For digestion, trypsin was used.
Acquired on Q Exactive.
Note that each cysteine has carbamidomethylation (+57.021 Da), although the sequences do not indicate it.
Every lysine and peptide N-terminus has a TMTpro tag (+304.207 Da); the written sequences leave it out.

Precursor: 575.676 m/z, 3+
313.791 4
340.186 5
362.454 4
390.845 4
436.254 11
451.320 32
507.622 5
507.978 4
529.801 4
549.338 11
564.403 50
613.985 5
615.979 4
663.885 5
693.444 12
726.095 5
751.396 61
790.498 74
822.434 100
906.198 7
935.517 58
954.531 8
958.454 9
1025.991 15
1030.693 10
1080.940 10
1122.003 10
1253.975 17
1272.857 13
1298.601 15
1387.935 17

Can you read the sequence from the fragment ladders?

The precursor's neutral mass is 1724.006 Da, given m/z 575.676 and charge 3+.

Stepping through the y ions from the C-terminus, beginning from water plus a proton (19.018):
y1 451.320: +432.302 = K(+304.21)
y2 564.403: +113.083 = L/I
y3 693.444: +129.041 = E
y4 790.498: +97.054 = P
The whole peptide (MH+) lies 934.52 above the last y ion, matching a gap, not read here

b-ion series, N-terminus onward, starting at 1.007 (a proton):
b1 436.254: +435.247 = M with the terminal +304.21
b2 549.338: +113.084 = L/I
b4 751.396: +202.058 = a gap that may be A + M, or D + S (this step gives no order)
b5 822.434: +71.038 = A
b6 935.517: +113.083 = L/I

These steps get as far as ML<gap 202.058>ALPELK, leaving the gaps open. L = Leu or Ile.

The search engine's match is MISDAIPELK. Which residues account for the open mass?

202.058 Da is SD, whose residues add up to 202.059.
Calculated mass 1724.004 Da; observed 1724.006 Da.

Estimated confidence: 99%
Fragment assignments:
* 340.19 = internal IPE
* 436.25 = b1
* 451.32 = y1
* 549.34 = b2
* 564.40 = y2
* 693.44 = y3
* 751.40 = b4
* 790.50 = y4
* 822.43 = b5
* 935.52 = b6